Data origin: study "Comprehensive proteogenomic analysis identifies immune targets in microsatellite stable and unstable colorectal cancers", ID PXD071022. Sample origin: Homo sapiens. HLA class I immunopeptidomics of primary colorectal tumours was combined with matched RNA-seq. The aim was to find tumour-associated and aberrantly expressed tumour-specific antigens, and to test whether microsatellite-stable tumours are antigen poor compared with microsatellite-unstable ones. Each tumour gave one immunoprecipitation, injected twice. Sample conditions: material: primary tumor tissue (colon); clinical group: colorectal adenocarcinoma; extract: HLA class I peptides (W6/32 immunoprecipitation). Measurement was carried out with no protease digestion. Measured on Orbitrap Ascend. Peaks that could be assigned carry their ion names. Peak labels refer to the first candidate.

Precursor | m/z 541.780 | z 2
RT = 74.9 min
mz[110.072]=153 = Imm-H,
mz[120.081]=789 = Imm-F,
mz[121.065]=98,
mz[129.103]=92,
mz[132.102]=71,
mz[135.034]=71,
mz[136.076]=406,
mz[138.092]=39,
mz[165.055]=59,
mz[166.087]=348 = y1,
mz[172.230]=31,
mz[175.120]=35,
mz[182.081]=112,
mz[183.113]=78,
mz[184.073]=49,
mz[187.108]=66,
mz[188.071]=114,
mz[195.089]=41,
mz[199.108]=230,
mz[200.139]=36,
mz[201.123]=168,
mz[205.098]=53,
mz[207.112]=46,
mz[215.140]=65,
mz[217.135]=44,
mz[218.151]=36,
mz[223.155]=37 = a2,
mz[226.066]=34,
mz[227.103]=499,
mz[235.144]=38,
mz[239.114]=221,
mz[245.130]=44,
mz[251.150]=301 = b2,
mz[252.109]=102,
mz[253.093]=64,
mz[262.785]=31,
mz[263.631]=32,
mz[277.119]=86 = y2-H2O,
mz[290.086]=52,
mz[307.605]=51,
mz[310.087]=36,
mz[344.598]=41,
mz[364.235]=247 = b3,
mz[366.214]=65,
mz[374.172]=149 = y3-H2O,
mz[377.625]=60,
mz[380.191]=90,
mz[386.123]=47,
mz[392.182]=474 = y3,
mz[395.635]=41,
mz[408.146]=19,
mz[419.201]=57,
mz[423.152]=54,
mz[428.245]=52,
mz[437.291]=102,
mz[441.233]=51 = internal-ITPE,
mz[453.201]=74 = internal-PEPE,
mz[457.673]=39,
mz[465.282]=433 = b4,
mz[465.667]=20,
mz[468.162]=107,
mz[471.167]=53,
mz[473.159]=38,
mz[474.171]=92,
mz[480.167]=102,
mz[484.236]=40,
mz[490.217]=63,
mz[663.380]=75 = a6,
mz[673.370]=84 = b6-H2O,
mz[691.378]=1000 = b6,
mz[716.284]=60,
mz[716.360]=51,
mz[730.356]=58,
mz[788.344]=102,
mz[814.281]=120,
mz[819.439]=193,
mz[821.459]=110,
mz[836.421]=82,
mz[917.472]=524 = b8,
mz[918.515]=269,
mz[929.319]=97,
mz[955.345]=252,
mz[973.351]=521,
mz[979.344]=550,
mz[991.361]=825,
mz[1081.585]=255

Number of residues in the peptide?
A total of 9 residues.

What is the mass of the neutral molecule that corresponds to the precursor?
From (m/z − 1.00728) × 2 we get 1081.545 Da.

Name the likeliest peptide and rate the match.
- IHITPEPEF	99%

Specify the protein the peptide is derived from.
S-adenosylmethionine decarboxylase proenzyme (AMD1, P17707), residues 242 to 250.

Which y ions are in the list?
y1 and y3.

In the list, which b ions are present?
b2, b3, b4, b6 and b8.